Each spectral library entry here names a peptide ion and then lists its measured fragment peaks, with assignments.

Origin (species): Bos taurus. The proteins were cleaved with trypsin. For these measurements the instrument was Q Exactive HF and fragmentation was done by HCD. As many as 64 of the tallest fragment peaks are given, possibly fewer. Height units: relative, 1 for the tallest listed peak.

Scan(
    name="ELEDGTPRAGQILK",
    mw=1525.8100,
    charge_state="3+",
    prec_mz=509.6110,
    mz=[141.07,143.12,147.11,159.08,171.15,173.13,175.12,181.06,185.17,197.11,197.13,199.07,199.14,199.18,201.12,215.14,216.10,225.12,227.07,227.18,242.19,243.13,245.08,256.20,258.15,260.20,304.12,321.12,339.13,375.23,385.13,390.20,441.78,473.28,503.28,516.23,520.81,529.30,572.35,578.33,633.84,642.85,665.35,668.35,685.43,691.69,714.86,731.39,736.45,781.42,814.48,818.43,882.54,894.39,896.46,897.46,951.53,997.49,1007.47,1009.52,1025.50,1026.48,1114.58,1138.58],
    intensity=[0.09,0.16,0.36,0.05,0.34,0.52,0.09,0.05,0.05,0.04,1.00,0.04,0.06,0.09,0.11,0.53,0.09,0.22,0.08,0.04,0.05,0.08,0.05,0.05,0.06,0.20,0.18,0.05,0.06,0.04,0.05,0.04,0.09,0.07,0.04,0.04,0.07,0.04,0.08,0.11,0.09,0.13,0.08,0.04,0.12,0.04,0.04,0.04,0.04,0.05,0.14,0.26,0.06,0.04,0.05,0.05,0.10,0.05,0.04,0.04,0.07,0.04,0.04,0.06],
    ann=["","","y1","","","","","","","","","","","","","a2","","b2-H2O","","","y2-H2O","b2","","","","y2","","","","","","","y8++","","","","y10++","","","y11++","y12-H2O++","y12++","","","","","","","","","","","","","","","","","","","","b10","",""]
)
Probability correct: 0.99

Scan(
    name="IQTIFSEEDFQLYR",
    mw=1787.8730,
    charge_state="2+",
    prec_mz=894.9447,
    mz=[143.06,147.11,159.09,169.10,173.13,175.12,183.15,185.09,186.12,187.14,199.18,201.12,211.14,212.10,214.12,215.14,216.43,216.46,225.12,227.18,228.13,242.15,256.13,274.19,296.20,304.12,314.21,316.73,325.19,326.18,327.17,327.20,333.19,343.20,351.20,402.23,410.28,427.30,446.28,566.38,585.36,606.32,707.37,726.39,820.36,854.43,944.56,967.53,970.47,1003.50,1080.70,1111.66,1130.57,1186.52,1298.68,1299.73,1300.71,1325.75,1333.61,1446.67,1447.68,1547.71,1548.75],
    intensity=[0.11,0.21,0.24,0.16,0.22,0.35,0.23,0.15,0.17,0.14,0.73,0.16,0.17,0.11,0.26,0.26,1.00,0.23,0.24,0.49,0.12,0.63,0.24,0.10,0.27,0.43,0.30,0.11,0.47,0.16,0.17,0.26,0.14,0.48,0.21,0.15,0.13,0.13,0.13,0.11,0.13,0.23,0.25,0.26,0.11,0.54,0.37,0.25,0.17,0.19,0.12,0.14,0.24,0.38,0.15,0.25,0.21,0.25,0.55,0.17,0.18,0.37,0.25],
    ann=["","","","","","y1","","","","","","","","","","","","","b2-NH3","","","b2","","","","","","","b3-H2O","","","","","b3","","","","","","","","","","y5","","","","","y7","","","","","y9","","","","","y10","","","",""]
)
Probability correct: 0.99

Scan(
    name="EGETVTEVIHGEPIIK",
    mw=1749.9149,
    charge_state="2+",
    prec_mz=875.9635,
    mz=[147.08,147.11,149.07,173.13,175.12,187.07,187.14,201.12,211.14,228.13,258.11,260.11,260.16,260.20,298.10,304.12,316.12,347.19,369.17,381.14,399.15,417.16,470.22,470.33,480.20,498.22,516.23,533.24,581.26,599.27,656.40,692.13,793.46,827.37,866.97,900.47,906.55,907.54,1005.62,1134.66,1135.63,1151.62,1235.71,1281.58,1344.66,1406.66,1492.75,1493.67],
    intensity=[1.00,0.61,0.18,0.14,0.17,0.13,0.16,0.20,0.15,0.15,0.23,0.22,0.28,0.49,0.13,0.71,0.26,0.16,0.14,0.35,0.65,0.24,0.28,0.97,0.17,0.46,0.16,0.14,0.20,0.13,0.67,0.17,0.74,0.22,0.19,0.15,0.59,0.26,0.27,0.30,0.18,0.15,0.91,0.33,0.18,0.22,0.18,0.20],
    ann=["","y1","","internal TV-CO","","b2","","internal TV","internal PI","","","","","y2","b3-H2O","","b3","","","","b4-H2O","b4","","y4","","b5-H2O","b5","","","b6-H2O","y6","","y7","b8-H2O","precursor-H2O++","","y8","","y9","y10","","","y11","","","","",""]
)
Probability correct: 0.99